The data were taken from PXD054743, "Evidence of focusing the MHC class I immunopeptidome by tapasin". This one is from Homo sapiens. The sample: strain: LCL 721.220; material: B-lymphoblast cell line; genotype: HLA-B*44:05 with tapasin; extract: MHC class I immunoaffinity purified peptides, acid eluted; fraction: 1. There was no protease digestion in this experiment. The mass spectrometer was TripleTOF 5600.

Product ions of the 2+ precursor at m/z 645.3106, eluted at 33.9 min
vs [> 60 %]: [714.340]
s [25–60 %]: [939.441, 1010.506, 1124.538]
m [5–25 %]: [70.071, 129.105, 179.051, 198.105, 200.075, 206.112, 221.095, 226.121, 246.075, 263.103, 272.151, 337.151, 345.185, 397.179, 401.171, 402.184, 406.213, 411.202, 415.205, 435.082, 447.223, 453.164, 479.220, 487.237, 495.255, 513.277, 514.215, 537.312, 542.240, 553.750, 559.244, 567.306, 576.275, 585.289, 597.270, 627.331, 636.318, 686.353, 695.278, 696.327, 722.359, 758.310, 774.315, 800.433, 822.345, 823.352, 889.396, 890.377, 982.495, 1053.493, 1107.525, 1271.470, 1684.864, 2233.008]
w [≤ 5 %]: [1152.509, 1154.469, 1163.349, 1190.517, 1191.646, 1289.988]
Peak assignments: y4 = 479.22 | y5 = 576.28 | b5 = 585.29 | b6 = 714.34 | b8 = 939.44 | b9 = 1010.51 | b10 = 1124.54 | y2-NH3 = 263.10 | y5-NH3 = 559.24 | b3-H2O = 397.18 | b6-H2O = 696.33 | b10-NH3 = 1107.53 | a9 = 982.50
Putative peptide: EERVAEPQANF [firm]
PTMs: none; Theoretical neutral mass: 1288.6048 Da; Mass error: +1.4 ppm; Matched intensity: 39%; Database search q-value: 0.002; Protein match: YY1-associated protein 1 (YY1AP1, Q9H869); Residues: 91-101